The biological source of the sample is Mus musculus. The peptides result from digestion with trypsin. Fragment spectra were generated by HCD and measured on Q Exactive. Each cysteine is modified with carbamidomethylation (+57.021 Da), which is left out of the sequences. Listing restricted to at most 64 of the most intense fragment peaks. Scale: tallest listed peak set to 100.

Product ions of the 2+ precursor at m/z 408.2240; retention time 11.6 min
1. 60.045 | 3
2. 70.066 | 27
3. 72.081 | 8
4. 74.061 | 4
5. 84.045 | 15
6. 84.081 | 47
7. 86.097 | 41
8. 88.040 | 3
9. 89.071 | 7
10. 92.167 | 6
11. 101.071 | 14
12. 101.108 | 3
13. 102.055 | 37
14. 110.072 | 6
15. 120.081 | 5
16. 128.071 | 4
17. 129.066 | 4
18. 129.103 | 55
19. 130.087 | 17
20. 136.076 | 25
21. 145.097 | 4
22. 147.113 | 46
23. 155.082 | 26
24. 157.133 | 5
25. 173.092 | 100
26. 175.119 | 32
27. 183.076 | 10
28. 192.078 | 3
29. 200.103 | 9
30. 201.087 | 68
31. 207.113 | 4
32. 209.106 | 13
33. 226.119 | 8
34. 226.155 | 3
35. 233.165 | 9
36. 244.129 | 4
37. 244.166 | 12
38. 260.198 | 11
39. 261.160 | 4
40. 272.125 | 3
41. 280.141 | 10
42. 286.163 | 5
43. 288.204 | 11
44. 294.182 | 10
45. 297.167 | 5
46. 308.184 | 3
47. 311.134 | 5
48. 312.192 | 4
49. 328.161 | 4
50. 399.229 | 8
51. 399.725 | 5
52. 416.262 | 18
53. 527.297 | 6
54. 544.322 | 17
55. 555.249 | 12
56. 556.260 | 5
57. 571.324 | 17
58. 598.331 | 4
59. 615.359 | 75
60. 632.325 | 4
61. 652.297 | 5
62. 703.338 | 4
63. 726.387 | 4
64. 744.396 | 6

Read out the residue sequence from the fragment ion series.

The precursor ion (m/z 408.2240, charge 2+) has a neutral mass of 814.433 Da.

y ladder, read from the C-terminal end, beginning with water plus a proton (19.018):
y1 175.119: +156.101 = R
y2 288.204: +113.085 = L/I
y3 416.262: +128.058 = Q
y4 544.322: +128.060 = Q
y5 615.359: +71.037 = A
y6 744.396: +129.037 = E
From the last y ion to the intact peptide (MH+): 71.04 = A

b ladder as read from the N-terminus, with a proton (1.007) as the base:
b2 201.087: +200.080 = a mass that would fit A + E
b3 272.125: +71.038 = A

For the matched peptide, AEAQQLR, the calculated mass is 814.430 Da. The ladders do not distinguish L from I.

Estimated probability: 0.99
Ions assigned: 84.045 -> imm. E-H2O, 86.097 -> imm. L/I, 101.071 -> imm. Q, 102.055 -> imm. E, 173.092 -> a2, 175.119 -> y1, 183.076 -> b2-H2O, 200.103 -> internal-AQ, 201.087 -> b2, 244.129 -> a3, 272.125 -> b3, 288.204 -> y2, 308.184 -> y5²⁺, 328.161 -> internal-AQQ, 416.262 -> y3, 527.297 -> y4-NH3, 544.322 -> y4, 598.331 -> y5-NH3, 615.359 -> y5, 726.387 -> y6-H2O, 744.396 -> y6